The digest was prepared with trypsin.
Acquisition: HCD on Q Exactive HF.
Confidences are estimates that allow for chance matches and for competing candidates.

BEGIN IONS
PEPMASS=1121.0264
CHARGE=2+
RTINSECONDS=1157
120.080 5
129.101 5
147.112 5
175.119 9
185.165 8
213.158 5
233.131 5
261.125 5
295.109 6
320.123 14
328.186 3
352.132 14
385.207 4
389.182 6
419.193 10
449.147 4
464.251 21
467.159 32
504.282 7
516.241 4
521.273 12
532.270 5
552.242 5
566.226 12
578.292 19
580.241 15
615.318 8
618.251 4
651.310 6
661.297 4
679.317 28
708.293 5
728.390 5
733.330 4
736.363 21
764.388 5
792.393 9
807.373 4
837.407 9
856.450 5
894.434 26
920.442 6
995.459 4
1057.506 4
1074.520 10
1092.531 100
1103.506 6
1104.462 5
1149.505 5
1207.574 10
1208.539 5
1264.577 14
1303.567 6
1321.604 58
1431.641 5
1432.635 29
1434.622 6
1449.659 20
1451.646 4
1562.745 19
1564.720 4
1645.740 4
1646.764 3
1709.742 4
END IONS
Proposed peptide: VIDGFM[+15.9949]IQGGDPTGTGTGGPGYK [secure]
Mods: oxidation on M6
Elemental formula: C97H149N25O34S
Calculated mass: 2240.0419 Da
Precursor mass error: -1.7 ppm
Explained intensity: 82%
Backbone bonds with an ion: 19 of 22
Observed mass: 2240.038 Da
Ions assigned: [(120.080, "imm(F)"), (129.101, "y1-H2O"), (147.112, "y1"), (185.165, "a2"), (213.158, "b2"), (233.131, "int. M[+15.9949]I-CO"), (261.125, "int. M[+15.9949]I"), (295.109, "int. FM[+15.9949]"), (320.123, "int. DGF"), (328.186, "b3"), (352.132, "int. GFM[+15.9949]"), (385.207, "b4"), (389.182, "int. M[+15.9949]IQ"), (464.251, "y4"), (467.159, "int. DGFM[+15.9949]"), (504.282, "a5"), (521.273, "y5"), (532.270, "b5"), (578.292, "y6"), (661.297, "y15^2"), (679.317, "b6"), (728.390, "b7-CH4SO"), (736.363, "y8"), (792.393, "b7"), (837.407, "y9"), (856.450, "b8-CH4SO"), (894.434, "y10"), (920.442, "b8"), (995.459, "y11"), (1074.520, "y12-H2O"), (1092.531, "y12"), (1149.505, "b11"), (1207.574, "y13"), (1264.577, "y14"), (1303.567, "y15-H2O"), (1321.604, "y15"), (1431.641, "y16-H2O"), (1432.635, "y16-NH3"), (1449.659, "y16"), (1562.745, "b16"), (1645.740, "b17-H2O"), (1646.764, "b17-NH3")]